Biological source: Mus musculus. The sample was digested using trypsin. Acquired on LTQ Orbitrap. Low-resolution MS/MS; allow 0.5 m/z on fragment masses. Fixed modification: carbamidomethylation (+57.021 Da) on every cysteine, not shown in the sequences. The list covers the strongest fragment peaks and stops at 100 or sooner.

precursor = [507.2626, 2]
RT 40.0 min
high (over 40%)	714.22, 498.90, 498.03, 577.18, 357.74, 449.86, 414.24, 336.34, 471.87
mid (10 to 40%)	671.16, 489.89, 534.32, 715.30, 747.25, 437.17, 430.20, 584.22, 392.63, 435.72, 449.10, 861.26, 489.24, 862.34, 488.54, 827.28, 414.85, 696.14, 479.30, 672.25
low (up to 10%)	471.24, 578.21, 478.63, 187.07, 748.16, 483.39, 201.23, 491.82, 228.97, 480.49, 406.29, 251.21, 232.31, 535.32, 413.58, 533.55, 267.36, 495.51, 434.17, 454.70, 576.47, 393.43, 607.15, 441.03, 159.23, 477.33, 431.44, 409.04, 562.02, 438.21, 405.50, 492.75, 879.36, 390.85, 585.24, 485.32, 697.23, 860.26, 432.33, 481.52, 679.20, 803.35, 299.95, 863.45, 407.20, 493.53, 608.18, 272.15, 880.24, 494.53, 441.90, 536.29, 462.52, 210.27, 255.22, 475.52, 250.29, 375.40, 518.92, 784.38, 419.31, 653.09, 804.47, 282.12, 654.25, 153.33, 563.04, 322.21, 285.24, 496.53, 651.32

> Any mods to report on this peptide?
Yes, the following: a heavy SILAC label on K8.

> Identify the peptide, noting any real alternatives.
DAIHFYNK(+6)
ID confidence: 99%

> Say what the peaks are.
430.20 y3; 577.18 y4; 714.22 y5; 357.74 y5 2+; 827.28 y6; 414.24 y6 2+; 449.86 y7 2+; 187.07 b2; 437.17 b4; 584.22 b5; 747.25 b6; 861.26 b7; 282.12 b3-H2O; 272.15 a3; 498.03 prec-H2O 2+; 438.21 b4 isotope; 578.21 y4 isotope; 585.24 b5 isotope; 715.30 y5 isotope; 748.16 b6 isotope

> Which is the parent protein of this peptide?
Stress-induced-phosphoprotein 1 (Stip1, Q60864), residues 318 to 325.